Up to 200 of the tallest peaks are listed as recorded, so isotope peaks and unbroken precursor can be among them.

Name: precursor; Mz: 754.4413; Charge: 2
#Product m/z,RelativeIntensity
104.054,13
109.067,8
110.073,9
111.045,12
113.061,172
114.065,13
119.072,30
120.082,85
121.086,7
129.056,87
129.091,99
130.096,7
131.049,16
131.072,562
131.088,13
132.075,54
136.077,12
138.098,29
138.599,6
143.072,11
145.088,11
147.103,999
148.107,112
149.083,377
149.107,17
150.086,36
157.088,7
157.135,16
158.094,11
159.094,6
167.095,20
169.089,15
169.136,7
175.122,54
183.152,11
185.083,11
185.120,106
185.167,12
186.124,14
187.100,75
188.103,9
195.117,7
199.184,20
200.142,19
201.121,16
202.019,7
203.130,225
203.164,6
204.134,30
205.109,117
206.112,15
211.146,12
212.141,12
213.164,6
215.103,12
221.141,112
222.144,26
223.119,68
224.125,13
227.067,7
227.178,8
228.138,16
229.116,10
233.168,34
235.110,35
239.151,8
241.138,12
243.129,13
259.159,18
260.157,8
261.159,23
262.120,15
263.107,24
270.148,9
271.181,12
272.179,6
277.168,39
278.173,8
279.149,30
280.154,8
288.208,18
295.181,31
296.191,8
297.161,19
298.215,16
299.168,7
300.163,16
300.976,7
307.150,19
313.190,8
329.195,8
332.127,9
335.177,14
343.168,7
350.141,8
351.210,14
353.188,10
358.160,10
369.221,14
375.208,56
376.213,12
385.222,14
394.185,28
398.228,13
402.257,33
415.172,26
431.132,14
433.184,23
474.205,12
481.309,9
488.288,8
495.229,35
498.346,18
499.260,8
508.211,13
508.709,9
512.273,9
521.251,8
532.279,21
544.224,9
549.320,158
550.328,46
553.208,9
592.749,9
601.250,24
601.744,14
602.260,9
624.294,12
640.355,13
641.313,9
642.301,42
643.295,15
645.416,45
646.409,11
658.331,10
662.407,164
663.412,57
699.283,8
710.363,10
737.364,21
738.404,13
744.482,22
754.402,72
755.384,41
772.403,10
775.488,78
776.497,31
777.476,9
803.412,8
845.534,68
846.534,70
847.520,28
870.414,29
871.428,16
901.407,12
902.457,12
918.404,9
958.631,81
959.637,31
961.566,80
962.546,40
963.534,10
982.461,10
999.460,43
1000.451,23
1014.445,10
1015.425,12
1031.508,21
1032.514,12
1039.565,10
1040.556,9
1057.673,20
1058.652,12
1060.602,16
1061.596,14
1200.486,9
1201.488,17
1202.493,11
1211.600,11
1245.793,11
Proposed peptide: DFSTVLTVFPILR [medium, 80%]
Observed mass: 1506.868 Da
What each peak is:
imm(F): 120.082
y8+: 958.631
y7+ isotope: 846.534
y7+: 845.534
y1+: 175.122
y5+: 645.416
a2+: 235.110
y8+ isotope: 959.637
b2+: 263.107
b4-H2O+: 433.184
y6+: 744.482
y9+: 1057.673
y2+: 288.208
y4+: 498.346
y2-NH3+: 271.181
y1-NH3+: 158.094
y11+: 1245.793
b3-H2O+: 332.127
b3+: 350.141
imm(F) isotope: 121.086

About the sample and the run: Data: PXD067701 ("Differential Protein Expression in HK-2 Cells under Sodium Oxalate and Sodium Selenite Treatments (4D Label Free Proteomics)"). Derived from Homo sapiens. Recorded for this sample: strain: HK-2; material: cells. Peptides were generated by digestion with trypsin. Acquisition details: instrument Q Exactive, fragmentation HCD.